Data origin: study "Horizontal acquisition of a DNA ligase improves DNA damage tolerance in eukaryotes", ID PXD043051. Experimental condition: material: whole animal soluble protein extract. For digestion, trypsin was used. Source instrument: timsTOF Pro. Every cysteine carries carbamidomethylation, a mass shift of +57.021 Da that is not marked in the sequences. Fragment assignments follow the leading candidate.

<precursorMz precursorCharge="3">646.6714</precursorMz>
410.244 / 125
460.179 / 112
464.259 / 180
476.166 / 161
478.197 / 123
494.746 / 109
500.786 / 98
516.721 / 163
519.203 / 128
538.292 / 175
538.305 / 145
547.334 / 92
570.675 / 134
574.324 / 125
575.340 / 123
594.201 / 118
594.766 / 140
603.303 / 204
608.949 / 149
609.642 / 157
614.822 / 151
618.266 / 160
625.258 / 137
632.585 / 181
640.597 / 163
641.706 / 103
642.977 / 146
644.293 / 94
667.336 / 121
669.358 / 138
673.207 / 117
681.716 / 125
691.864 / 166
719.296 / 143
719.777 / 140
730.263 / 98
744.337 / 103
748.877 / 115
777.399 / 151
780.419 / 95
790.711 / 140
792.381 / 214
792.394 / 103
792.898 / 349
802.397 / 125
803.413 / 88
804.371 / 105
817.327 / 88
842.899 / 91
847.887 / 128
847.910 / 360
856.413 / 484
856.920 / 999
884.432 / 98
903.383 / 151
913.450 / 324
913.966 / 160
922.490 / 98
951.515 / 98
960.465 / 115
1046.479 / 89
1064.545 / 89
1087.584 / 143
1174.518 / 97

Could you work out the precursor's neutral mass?
The value is 1936.992 Da, the product of (m/z − 1.00728) and 3.

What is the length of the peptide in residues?
16 amino acid residues.

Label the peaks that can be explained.
538.292 → y4
667.336 → y5
780.419 → y6
1087.584 → y9
748.877 → y12(2+)
792.394 → y13(2+)
856.413 → y14(2+)
494.746 → b8(2+)
847.910 → y14-17(2+)
691.864 → b12-18(2+)

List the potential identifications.
#1 ILQSDFFHAVLEVYEK, 99%

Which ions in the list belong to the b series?
b8.

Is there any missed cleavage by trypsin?
No missed cleavages.